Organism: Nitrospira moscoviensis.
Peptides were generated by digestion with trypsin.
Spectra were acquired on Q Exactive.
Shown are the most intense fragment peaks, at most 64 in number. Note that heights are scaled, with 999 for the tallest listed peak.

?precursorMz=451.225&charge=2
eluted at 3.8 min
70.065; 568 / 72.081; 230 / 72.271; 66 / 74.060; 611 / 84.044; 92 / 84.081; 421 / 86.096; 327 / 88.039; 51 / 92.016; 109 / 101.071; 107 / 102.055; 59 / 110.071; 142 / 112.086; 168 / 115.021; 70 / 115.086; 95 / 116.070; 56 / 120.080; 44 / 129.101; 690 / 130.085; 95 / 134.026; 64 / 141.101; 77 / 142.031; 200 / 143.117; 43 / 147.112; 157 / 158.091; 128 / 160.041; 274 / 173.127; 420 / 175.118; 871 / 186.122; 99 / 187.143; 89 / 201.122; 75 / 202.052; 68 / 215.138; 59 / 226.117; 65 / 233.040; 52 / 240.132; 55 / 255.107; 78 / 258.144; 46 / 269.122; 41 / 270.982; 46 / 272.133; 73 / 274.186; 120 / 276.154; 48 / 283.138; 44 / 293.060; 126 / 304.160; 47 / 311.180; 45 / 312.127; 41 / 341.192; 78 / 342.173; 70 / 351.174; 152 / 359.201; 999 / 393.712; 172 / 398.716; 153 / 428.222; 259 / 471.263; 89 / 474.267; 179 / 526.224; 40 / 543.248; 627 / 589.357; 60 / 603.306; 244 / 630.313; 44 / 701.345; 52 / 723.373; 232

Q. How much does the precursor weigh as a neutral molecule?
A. 900.435 Da, calculated as (m/z − 1.00728) × 2.

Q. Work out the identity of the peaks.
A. 175.118: y1 +R; 359.201: y3 +PS; 630.313: y6 +GVD; 393.712: y7^2 +R; 272.133: b2 +DR; 428.222: b4 +GV; 543.248: b5 +D; 158.091: y1-17; 341.192: y3-18; 342.173: y3-17; 255.107: b2-17; 312.127: b3-17; 526.224: b5-17; 88.039: a1; 70.065: imm. P; 72.081: imm. V; 112.086: imm. R-17

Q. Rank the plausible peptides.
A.
1. DRGVDPSR - 98%

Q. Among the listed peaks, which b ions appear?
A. b2, b4 and b5.

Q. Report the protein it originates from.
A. Uncharacterized protein (NITMOv2_2529, A0A0K2GEC7), residues 28 to 35.

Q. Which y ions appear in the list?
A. y1, y3, y6 and y7.

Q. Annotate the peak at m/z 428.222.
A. It is b4 at m/z 428.222: the first 4 residues (DRGV), charge 1+.